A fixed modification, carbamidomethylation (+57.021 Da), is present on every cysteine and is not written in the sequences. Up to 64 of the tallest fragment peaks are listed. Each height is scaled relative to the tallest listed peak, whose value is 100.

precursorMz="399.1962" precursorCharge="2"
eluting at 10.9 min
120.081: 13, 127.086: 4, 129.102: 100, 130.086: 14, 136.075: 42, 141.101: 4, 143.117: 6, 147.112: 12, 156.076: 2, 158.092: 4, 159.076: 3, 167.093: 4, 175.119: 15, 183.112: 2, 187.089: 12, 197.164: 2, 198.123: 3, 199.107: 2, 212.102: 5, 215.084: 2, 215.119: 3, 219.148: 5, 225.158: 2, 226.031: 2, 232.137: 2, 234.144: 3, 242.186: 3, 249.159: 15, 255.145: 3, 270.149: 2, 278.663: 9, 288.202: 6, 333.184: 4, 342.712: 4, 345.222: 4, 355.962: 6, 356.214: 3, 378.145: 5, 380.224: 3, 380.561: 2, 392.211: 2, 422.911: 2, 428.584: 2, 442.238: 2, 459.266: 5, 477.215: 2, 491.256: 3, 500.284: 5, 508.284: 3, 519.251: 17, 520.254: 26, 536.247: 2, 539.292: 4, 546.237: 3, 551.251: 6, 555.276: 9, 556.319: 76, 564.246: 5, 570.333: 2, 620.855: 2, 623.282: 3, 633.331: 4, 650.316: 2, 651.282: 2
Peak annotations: 147.112 y1 +K | 234.144 y2 +S | 477.215 b4 | 564.246 b5 +S | 651.282 b6 +S | 129.102 y1-H2O | 130.086 y1-NH3 | 633.331 y6-NH3 | 546.237 b5-H2O | 536.247 a5 | 623.282 a6
Top hit: M[+15.9949]NKSSSK
ID confidence: low, 60%
Lower-ranked matches: other (low, 40%)

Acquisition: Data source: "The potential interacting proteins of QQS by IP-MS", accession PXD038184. Biological source: Arabidopsis thaliana. Sample details: material: anthers; time: flower stage 12-15; extract: immunoprecipitate. Protease: trypsin. Run on LTQ, fragmented with HCD.